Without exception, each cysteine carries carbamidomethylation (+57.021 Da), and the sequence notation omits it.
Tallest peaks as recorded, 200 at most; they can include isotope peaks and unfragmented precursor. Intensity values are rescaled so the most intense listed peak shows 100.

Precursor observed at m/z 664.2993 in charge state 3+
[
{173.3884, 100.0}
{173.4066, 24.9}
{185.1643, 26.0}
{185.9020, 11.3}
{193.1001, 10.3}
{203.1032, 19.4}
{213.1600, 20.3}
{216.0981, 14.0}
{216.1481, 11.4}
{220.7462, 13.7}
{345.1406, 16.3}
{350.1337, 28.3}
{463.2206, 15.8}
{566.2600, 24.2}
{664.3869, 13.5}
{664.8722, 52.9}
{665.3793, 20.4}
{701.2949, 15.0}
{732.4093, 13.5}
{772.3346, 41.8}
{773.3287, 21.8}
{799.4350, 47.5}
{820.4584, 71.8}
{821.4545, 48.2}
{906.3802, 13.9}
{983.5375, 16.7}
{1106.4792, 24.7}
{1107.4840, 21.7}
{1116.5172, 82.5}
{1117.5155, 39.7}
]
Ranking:
1. Q(+0.98)HGEIPADGAEIAM(+15.99)ESYR, probability 80%
Observed mass: 1989.876 Da
Assigned peaks: 701.2949 (y5); 772.3346 (y6); 566.2600 (b5); 1106.4792 (b11); 1107.4840 (b11 iso1)

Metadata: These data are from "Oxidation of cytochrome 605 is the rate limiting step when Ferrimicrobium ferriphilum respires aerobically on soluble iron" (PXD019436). The sample was obtained from Ferrimicrobium acidiphilum DSM 19497. Recorded for this sample: run type: fraction series; strain: DSM 19497; material: cells; fraction: basic reverse phase fraction 03. The protease here was trypsin. Setup: Orbitrap Fusion, HCD.